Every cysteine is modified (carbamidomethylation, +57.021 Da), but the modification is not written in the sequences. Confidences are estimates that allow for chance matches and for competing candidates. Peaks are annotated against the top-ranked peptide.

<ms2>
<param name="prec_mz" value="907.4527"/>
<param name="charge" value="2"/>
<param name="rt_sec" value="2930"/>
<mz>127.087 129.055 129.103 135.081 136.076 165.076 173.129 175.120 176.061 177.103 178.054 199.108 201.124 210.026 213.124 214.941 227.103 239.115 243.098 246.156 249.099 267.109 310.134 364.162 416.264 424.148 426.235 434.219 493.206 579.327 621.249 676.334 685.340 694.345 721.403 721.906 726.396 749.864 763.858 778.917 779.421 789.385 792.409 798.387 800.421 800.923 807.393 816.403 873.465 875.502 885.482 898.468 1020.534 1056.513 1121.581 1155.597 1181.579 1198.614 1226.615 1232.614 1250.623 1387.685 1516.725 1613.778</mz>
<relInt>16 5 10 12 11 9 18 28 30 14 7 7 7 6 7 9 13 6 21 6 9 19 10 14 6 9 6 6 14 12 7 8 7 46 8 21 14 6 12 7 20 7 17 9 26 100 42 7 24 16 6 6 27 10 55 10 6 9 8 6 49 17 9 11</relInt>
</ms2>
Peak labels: 136.076 [imm(Y)] | 173.129 [a2] | 175.120 [y1] | 199.108 [internal-PE-CO] | 201.124 [b2] | 227.103 [internal-PE] | 239.115 [internal-EH-CO] | 249.099 [internal-EH-H2O] | 267.109 [internal-EH] | 364.162 [internal-PEH] | 416.264 [y3] | 493.206 [internal-PEHE] | 579.327 [y4] | 685.340 [y10-H2O^2] | 694.345 [y10^2] | 726.396 [y5] | 749.864 [y11-H2O^2] | 798.387 [y12-H2O^2] | 807.393 [y12^2] | 873.465 [y6] | 1020.534 [y7] | 1121.581 [y8] | 1232.614 [y9-H2O] | 1250.623 [y9] | 1387.685 [y10] | 1516.725 [y11] | 1613.778 [y12]
Best match: SLPEHETFFFYLQR - high
PTMs: none | Elemental formula: C87H120N20O23 | Precursor mass error: +4.0 ppm | Cleavages seen: 11 of 13 | Neutral mass: 1812.891 Da | Specificity: one end was not made by the enzyme

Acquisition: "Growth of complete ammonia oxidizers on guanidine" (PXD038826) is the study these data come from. The sample was taken from Candidatus Nitrospira inopinata. The digesting enzyme was trypsin. These are HCD spectra acquired on Q Exactive HF.